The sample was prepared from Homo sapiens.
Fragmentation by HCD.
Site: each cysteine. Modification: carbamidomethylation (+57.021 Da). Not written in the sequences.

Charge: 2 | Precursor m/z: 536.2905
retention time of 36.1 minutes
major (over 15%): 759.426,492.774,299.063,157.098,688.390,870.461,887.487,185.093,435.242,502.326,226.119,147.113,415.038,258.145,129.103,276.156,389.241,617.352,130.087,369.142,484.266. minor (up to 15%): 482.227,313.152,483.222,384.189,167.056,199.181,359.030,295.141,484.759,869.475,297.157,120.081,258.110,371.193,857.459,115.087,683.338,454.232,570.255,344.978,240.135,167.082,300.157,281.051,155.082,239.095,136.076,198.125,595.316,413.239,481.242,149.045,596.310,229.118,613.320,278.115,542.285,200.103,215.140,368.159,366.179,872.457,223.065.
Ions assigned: y(1) +K at 147.113, y(2) +E at 276.156, y(3) +L at 389.241, y(4) +L at 502.326, y(5) +D at 617.352, y(6) +A at 688.390, y(7) +A at 759.426, y(8) +Q at 887.487, y(9)(2+) +P at 492.774, b(2) +SP at 185.093, b(3) +Q at 313.152, b(4) +A at 384.189, b(6) +AD at 570.255, b(7) +L at 683.338, y(1)-18 at 129.103, y(1)-17 at 130.087, y(2)-18 at 258.145, y(8)-18 at 869.475, y(8)-17 at 870.461, y(8)-18(2+) at 435.242, b(2)-18 at 167.082, b(3)-18 at 295.141, b(4)-18 at 366.179, a(2) at 157.098, int. PQ-28 at 198.125, int. QA at 200.103, int. PQ at 226.119, int. DL at 229.118, int. AAD at 258.110, int. PQA at 297.157, int. ADL at 300.157, int. AADL at 371.193, int. ADLL at 413.239, int. PQAAD at 483.222, int. PQAADL at 596.310
Call: SPQAADLLEK
Chance of being right: 0.99
Modified residues: none
From protein: Mitogen-activated protein kinase 13 (MAPK13, O15264)
Position in protein: 278-287
Taxon: Homo sapiens
Residues whose order the peaks leave open: none